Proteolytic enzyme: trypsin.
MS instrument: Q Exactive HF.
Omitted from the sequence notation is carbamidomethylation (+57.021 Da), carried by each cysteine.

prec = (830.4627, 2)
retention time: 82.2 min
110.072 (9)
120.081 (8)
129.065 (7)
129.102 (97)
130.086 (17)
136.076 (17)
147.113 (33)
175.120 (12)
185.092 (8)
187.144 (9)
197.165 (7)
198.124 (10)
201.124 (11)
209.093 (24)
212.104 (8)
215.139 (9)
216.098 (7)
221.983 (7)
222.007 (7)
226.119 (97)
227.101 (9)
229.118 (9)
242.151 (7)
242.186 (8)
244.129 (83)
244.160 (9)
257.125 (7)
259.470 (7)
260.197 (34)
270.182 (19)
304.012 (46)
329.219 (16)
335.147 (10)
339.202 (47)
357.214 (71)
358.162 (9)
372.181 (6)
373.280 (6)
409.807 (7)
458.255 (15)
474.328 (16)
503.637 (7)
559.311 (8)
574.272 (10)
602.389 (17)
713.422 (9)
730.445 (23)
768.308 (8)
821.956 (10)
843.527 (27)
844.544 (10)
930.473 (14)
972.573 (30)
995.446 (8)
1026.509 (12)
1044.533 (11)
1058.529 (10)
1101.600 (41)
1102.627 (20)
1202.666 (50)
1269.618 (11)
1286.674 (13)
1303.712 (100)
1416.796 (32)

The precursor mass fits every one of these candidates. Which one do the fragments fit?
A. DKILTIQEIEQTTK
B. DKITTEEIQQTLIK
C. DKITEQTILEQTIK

B, sequence DKITTEEIQQTLIK.

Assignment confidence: near certain, 99%
Fragment annotation: y1 at 147.11 | y2 at 260.20 | y3 at 373.28 | y4 at 474.33 | y5 at 602.39 | y6 at 730.45 | y7 at 843.53 | y8 at 972.57 | y9 at 1101.60 | y10 at 1202.67 | y11 at 1303.71 | y12 at 1416.80 | b2 at 244.13 | b3 at 357.21 | b4 at 458.26 | b5 at 559.31 | b8 at 930.47 | b9 at 1058.53 | y1-18 at 129.10 | y1-17 at 130.09 | y2-18 at 242.19 | y6-17 at 713.42 | y11-17 at 1286.67 | b2-18 at 226.12 | b2-17 at 227.10 | b3-18 at 339.20 | b11-18 at 1269.62 | a3 at 329.22 | precursor-17(2+) at 821.96 | internal IT-28 at 187.14 | internal IT at 215.14 | internal IQ at 242.15 | internal QQ at 257.13